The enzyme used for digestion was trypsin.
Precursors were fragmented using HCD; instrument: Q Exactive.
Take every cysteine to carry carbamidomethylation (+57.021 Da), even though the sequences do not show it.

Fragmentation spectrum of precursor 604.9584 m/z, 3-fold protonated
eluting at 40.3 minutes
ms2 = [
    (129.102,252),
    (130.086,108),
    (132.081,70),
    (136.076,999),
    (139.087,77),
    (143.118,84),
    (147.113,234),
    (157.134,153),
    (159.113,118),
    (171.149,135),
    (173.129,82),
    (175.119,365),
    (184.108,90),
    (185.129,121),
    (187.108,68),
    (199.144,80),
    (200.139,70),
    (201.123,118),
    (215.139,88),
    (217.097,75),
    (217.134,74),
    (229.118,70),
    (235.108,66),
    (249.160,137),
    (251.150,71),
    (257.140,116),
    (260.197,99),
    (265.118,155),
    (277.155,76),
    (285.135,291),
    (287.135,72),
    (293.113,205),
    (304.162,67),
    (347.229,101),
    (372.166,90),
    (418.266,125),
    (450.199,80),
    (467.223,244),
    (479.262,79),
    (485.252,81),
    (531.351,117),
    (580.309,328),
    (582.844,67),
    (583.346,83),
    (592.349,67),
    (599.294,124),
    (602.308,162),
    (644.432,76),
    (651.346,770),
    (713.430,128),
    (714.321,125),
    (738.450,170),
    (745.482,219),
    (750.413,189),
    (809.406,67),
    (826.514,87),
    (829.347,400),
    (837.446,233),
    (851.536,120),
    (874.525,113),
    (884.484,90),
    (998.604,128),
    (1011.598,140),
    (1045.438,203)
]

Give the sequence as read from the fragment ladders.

The precursor m/z of 604.9584 at charge 3+ translates to a neutral mass of 1811.853 Da.

y series read C-terminus first; origin at water plus a proton (19.018):
y1 175.119: +156.101 = R
y2 304.162: +129.043 = E
y3 467.223: +163.061 = Y
y4 580.309: +113.086 = L/I
y5 651.346: +71.037 = A
y6 750.413: +99.067 = V
y7 837.446: +87.033 = S
Remainder from the last y ion to MH+: 975.41 = a stretch that the mass alone does not identify

b ladder, read from the N-terminal end, beginning with a proton (1.007):
b2 285.135: +284.128 = perhaps F + H (order unknown)
b3 372.166: +87.031 = S
b4 485.252: +113.086 = L/I
b5 599.294: +114.042 = N
b6 714.321: +115.027 = D
b7 829.347: +115.026 = D

Given the precursor mass, the b ion at 829.347 and the y ion at 837.446 break bonds that are 147.07 apart: F

From these steps alone: [gap 284.128]SLNDDFSVALYER. Leu and Ile weigh the same, so both are written L.

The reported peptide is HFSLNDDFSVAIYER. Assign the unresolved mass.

HF weighs 284.127, for the gap of 284.128.
Peptide mass: 1811.848 Da (calculated).

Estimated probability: 99%
Fragment annotation: 175.12 y1+ +R | 304.16 y2+ +E | 467.22 y3+ +Y | 580.31 y4+ +I | 651.35 y5+ +A | 750.41 y6+ +V | 837.45 y7+ +S | 285.14 b2+ +HF | 372.17 b3+ +S | 485.25 b4+ +L | 599.29 b5+ +N | 714.32 b6+ +D | 829.35 b7+ +D | 287.14 y2-NH3+ | 450.20 y3-NH3+ | 1045.44 b9-H2O+ | 257.14 a2+ | 157.13 int AI-CO | 159.11 int SV-CO | 173.13 int SL-CO | 185.13 int AI | 187.11 int SV | 201.12 int SL | 217.10 int FS-H2O | 235.11 int FS | 249.16 int IY-CO | 265.12 int YE-CO | 277.16 int IY | 293.11 int YE | 136.08 Y immonium
Apparently also in the isolation window: GDYETLIASIK, charge 2, m/z 605.32; its peaks: 147.11 y1+ | 260.20 y2+ | 347.23 y3+ | 418.27 y4+ | 531.35 y5+ | 644.43 y6+ | 745.48 y7+ | 874.53 y8+